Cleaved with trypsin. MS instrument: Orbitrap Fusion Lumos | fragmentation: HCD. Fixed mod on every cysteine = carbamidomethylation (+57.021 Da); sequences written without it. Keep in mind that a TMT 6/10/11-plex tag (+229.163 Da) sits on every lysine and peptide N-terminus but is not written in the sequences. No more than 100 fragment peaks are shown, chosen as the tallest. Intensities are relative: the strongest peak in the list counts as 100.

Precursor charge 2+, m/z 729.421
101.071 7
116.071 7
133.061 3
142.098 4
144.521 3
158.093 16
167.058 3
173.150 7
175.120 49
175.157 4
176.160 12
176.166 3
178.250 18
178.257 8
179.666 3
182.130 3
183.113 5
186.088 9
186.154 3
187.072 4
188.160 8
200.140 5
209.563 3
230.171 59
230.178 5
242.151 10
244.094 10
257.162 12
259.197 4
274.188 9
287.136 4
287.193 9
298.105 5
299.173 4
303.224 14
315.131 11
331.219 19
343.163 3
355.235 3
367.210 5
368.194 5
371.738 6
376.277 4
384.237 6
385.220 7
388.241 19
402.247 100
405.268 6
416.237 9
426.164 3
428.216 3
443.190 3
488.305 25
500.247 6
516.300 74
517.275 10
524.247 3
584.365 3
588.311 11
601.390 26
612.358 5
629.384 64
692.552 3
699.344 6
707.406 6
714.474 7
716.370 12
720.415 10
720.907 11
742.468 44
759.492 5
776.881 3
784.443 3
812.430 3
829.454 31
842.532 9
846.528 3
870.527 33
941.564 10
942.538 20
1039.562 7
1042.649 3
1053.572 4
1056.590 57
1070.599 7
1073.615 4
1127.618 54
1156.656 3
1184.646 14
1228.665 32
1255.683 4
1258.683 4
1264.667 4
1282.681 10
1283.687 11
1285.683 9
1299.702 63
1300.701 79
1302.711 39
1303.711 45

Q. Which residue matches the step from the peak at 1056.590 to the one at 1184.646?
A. The gap equals 128.056 and corresponds to glutamine (Q), which has a residue mass of 128.059.

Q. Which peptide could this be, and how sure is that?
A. TGQILQADQVR
Assignment confidence: 99%
Alternative assignments: none close

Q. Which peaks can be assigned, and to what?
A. 175.120 is y1+ | 274.188 is y2+ | 402.247 is y3+ | 517.275 is y4+ | 588.311 is y5+ | 716.370 is y6+ | 829.454 is y7+ | 942.538 is y8+ | 1070.599 is y9+ | 1127.618 is y10+ | 331.219 is b1+ | 388.241 is b2+ | 516.300 is b3+ | 629.384 is b4+ | 742.468 is b5+ | 870.527 is b6+ | 941.564 is b7+ | 1056.590 is b8+ | 1184.646 is b9+ | 158.093 is y1-NH3+ | 257.162 is y2-NH3+ | 384.237 is y3-H2O+ | 385.220 is y3-NH3+ | 500.247 is y4-NH3+ | 699.344 is y6-NH3+ | 812.430 is y7-NH3+ | 1053.572 is y9-NH3+ | 612.358 is b4-NH3+ | 1039.562 is b8-NH3+ | 303.224 is a1+ | 488.305 is a3+ | 601.390 is a4+ | 714.474 is a5+ | 842.532 is a6+ | 1156.656 is a9+ | 720.415 is prec-H2O++ | 720.907 is prec-NH3++ | 186.088 is int(GQ) | 187.072 is int(AD) | 242.151 is int(QI) | 244.094 is int(DQ) | 299.173 is int(GQI) | 315.131 is int(QAD) | 343.163 is int(DQV) | 355.235 is int(QIL) | 428.216 is int(LQAD) | 443.190 is int(QADQ) | 101.071 is immonium Q | 230.171 is intact tag

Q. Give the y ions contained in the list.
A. y1, y2, y3, y4, y5, y6, y7, y8, y9 and y10.

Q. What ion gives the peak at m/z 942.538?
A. Assignment for m/z 942.538: y8+, i.e. the last 8 residues (ILQADQVR), charge 1+.